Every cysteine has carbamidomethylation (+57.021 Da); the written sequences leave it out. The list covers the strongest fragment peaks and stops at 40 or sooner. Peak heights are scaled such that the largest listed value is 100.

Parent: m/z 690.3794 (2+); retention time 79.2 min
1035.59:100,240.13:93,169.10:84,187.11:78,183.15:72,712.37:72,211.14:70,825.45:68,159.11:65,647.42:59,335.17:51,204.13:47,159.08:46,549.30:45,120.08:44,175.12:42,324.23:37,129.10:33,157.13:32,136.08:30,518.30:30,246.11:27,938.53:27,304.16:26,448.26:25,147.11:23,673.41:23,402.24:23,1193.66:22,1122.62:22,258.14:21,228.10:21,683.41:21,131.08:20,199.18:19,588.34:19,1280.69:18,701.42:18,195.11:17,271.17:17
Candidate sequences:
1) VSASPLLYTLMGK	0.99
Modifications: none
Elemental formula: C63H106N14O18S
Mass error: -6.4 ppm
Intensity explained: 80%
Protein: Transferrin receptor protein 1 (Tfrc, Q62351)
Residues: 499-511
Stretches of unproven order: none
Fragment matches: 1035.59: y9, 240.13: b3-H2O, 169.10: b2-H2O, 187.11: b2, 183.15: int. PL-CO, 712.37: y6, 211.14: int. PL, 825.45: y7, 159.11: a2, 335.17: y3, 204.13: y2, 159.08: int. SA, 549.30: y5, 324.23: int. PLL, 129.10: y1-H2O, 136.08: imm. Y, 518.30: y9^2+, 246.11: int. SAS, 938.53: y8, 448.26: y4, 147.11: y1, 1193.66: y11, 1122.62: y10, 258.14: b3, 228.10: int. SAS-H2O, 131.08: int. SA-CO, 588.34: int. PLLYT, 1280.69: y12, 701.42: int. PLLYTL

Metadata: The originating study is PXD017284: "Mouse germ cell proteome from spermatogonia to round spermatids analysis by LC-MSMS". The sample derives from Mus musculus. Sample conditions: material: male germ cells; fraction: fraction 5. Proteins were proteolysed with trypsin. Acquired on Q Exactive HF with HCD.